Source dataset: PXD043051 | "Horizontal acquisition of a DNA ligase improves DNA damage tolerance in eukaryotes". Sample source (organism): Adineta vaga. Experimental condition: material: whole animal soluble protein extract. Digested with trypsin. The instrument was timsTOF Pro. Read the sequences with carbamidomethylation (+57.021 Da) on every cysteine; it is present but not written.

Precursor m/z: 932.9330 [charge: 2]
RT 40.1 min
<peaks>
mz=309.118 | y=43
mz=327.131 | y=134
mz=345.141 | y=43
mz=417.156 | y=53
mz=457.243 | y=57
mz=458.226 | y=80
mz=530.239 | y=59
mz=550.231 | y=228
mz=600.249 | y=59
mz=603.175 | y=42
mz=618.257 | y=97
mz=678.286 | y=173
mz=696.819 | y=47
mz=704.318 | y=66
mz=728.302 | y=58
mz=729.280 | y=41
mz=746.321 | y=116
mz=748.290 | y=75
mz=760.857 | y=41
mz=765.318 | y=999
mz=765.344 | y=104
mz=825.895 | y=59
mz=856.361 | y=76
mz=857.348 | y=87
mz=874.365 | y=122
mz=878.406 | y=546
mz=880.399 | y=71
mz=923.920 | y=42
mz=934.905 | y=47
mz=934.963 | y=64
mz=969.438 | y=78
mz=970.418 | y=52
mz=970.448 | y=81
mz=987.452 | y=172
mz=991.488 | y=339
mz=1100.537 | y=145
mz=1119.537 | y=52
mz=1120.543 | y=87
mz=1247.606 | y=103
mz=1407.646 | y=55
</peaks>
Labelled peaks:
327.131  b3-18
345.141  b3
417.156  internal CQQ
458.226  b4
530.239  internal QLCQ
550.231  y4
600.249  b5-18
618.257  b5
678.286  y5
704.318  y11^2
728.302  b6-18
729.280  b6-17
746.321  b6
748.290  y6-17
760.857  y12^2
765.318  y6
856.361  b7-18
857.348  b7-17
874.365  b7
878.406  y7
923.920  precursor-18^2
969.438  b8-18
970.418  b8-17
970.448  b8-18 isotope
987.452  b8
991.488  y8
1100.537  b9
1119.537  y9
1247.606  y10
1407.646  y11
Match: ESQLCQQLLSQCENK (confidence 0.99)
Modified residues: only the fixed ones
Formula: C74H125N23O29S2
Theoretical neutral mass: 1863.8455 Da
Share of listed intensity explained: 87%
Backbone bonds with an ion: 9 of 14
Residues the ladder does not order: E1-Q3, C12-K15